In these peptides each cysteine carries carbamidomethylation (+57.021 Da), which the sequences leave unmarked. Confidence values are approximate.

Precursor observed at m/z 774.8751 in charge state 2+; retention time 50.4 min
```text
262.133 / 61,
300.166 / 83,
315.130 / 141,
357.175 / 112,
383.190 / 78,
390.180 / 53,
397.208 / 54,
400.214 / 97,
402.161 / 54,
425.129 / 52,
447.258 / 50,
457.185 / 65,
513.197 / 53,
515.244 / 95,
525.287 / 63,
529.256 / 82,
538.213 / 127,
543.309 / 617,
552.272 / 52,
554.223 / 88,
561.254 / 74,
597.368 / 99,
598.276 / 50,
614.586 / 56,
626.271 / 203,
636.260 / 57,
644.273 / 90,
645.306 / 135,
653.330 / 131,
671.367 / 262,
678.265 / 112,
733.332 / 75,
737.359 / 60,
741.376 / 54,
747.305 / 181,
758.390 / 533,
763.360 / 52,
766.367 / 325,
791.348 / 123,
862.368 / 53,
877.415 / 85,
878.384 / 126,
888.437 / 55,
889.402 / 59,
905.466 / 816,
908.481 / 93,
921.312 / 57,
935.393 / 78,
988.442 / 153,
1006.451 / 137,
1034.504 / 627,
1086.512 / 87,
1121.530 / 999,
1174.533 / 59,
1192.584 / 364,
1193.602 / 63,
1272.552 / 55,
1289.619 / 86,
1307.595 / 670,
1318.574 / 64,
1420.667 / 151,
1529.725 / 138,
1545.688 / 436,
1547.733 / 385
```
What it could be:
#1 GAIDASEFSQPAIDK [0.99]
PTMs: none
Chemical formula: C67H105N17O25
Calculated mass: 1547.7468 Da
Error: -7.2 ppm
Matched intensity: 66%
Backbone bonds with an ion: 11 of 14
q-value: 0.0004
Order taken from the database: G1-A2, P11-A12, D14-K15
Peaks accounted for:
* 262.133 = y2+
* 543.309 = y5+
* 671.367 = y6+
* 758.390 = y7+
* 905.466 = y8+
* 1034.504 = y9+
* 1121.530 = y10+
* 1192.584 = y11+
* 1307.595 = y12+
* 1420.667 = y13+
* 357.175 = b4+
* 515.244 = b6+
* 644.273 = b7+
* 791.348 = b8+
* 878.384 = b9+
* 1006.451 = b10+
* 1174.533 = b12+
* 741.376 = y7-NH3+
* 888.437 = y8-NH3+
* 552.272 = y10-H2O++
* 1289.619 = y12-H2O+
* 645.306 = y12-H2O++
* 737.359 = y14-H2O++
* 626.271 = b7-H2O+
* 988.442 = b10-H2O+
* 763.360 = a8+
* 766.367 = parent-NH3++
* 397.208 = PAID internal

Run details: Protease for the digest: trypsin. Mass spectrometer: timsTOF Pro.